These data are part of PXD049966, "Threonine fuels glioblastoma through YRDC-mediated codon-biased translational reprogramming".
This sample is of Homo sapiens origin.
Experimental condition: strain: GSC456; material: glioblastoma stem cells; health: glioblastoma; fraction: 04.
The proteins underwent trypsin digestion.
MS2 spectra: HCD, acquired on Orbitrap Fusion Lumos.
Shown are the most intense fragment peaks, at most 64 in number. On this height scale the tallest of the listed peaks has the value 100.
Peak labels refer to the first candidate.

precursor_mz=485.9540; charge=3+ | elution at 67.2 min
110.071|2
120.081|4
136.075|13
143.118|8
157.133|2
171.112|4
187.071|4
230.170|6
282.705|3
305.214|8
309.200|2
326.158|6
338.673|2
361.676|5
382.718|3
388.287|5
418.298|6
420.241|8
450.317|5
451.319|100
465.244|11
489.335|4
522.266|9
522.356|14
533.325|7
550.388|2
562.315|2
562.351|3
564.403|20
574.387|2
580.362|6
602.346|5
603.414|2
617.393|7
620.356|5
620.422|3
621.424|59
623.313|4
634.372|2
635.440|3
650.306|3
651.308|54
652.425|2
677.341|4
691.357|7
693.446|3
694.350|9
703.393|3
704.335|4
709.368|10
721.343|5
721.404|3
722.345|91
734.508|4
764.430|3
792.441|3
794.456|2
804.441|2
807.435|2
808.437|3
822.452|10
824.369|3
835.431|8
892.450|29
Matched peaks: 451.319 [y1 +K(tmtpro)] | 564.403 [y2 +L] | 282.705 [y2++] | 621.424 [y3 +G] | 734.508 [y4 +L] | 465.244 [b1 +(tmtpro)-C(cam)] | 522.266 [b2 +G] | 651.308 [b3 +E] | 722.345 [b4 +A] | 835.431 [b5 +L] | 892.450 [b6 +G] | 603.414 [y3-H2O] | 704.335 [b4-H2O] | 623.313 [a3] | 694.350 [a4] | 807.435 [a5] | 143.118 [internal-LG-CO] | 171.112 [internal-LG] | 187.071 [internal-GE] | 305.214 [whole tag]
Match: (tmtpro)-C(cam)GEALGLK(tmtpro)
ID confidence: 0.99
Chemical formula: C51[13C]14H112N12[15N]4O18S; Theoretical neutral mass: 1454.8412 Da; Bond coverage: 7 of 7; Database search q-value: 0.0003; Taxon: Homo sapiens; Neutral mass: 1454.840 Da; Residues the ladder does not order: none